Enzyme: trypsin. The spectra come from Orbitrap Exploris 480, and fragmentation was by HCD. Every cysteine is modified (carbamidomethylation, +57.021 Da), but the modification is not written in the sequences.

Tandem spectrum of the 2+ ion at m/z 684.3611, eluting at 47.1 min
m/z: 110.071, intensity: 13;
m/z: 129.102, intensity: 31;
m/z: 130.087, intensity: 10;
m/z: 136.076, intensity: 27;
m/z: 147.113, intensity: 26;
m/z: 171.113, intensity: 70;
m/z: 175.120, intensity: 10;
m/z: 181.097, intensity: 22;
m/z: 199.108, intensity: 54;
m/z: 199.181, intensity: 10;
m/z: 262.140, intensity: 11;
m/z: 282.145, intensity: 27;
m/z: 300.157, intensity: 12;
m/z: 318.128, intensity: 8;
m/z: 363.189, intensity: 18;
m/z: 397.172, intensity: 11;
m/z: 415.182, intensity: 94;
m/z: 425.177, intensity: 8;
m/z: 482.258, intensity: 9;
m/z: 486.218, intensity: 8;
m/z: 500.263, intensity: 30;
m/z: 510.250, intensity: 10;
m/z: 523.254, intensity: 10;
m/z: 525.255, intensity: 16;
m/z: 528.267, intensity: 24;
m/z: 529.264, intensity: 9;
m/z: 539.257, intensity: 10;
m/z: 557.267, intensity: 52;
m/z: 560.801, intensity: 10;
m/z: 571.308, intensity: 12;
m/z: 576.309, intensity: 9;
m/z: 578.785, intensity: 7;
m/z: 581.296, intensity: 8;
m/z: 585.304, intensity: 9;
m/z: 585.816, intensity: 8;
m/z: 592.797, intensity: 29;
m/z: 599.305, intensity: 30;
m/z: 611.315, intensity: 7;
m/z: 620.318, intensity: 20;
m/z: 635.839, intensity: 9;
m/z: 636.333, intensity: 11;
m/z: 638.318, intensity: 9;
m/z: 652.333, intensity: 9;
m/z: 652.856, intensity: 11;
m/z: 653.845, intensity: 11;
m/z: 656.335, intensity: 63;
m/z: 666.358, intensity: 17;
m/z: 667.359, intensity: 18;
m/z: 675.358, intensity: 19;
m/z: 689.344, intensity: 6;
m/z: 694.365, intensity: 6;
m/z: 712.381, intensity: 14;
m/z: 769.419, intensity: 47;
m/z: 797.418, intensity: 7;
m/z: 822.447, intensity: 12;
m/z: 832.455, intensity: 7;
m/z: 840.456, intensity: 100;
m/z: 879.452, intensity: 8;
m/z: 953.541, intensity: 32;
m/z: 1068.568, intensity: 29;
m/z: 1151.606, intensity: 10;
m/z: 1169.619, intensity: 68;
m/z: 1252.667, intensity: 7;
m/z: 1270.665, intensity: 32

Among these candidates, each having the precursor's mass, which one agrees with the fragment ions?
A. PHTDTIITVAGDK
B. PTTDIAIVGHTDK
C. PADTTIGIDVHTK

B

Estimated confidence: almost certain, 99%
Labelled peaks: 110.071: H immonium | 129.102: y1-H2O | 130.087: y1-NH3 | 147.113: y1 | 171.113: a2 | 181.097: b2-H2O | 199.108: b2 | 262.140: y2 | 282.145: b3-H2O | 300.157: b3 | 318.128: TTD internal | 363.189: y3 | 397.172: b4-H2O | 415.182: b4 | 510.250: b5-H2O | 528.267: b5 | 539.257: y5-H2O | 557.267: y5 | 571.308: a6 | 576.309: y11-H2O++ | 581.296: b6-H2O | 599.305: b6 | 611.315: b12++ | 635.839: y12++ | 656.335: y6 | 675.358: parent-H2O++ | 712.381: b7 | 769.419: y7 | 822.447: y8-H2O | 840.456: y8 | 953.541: y9 | 1068.568: y10 | 1151.606: y11-H2O | 1169.619: y11 | 1270.665: y12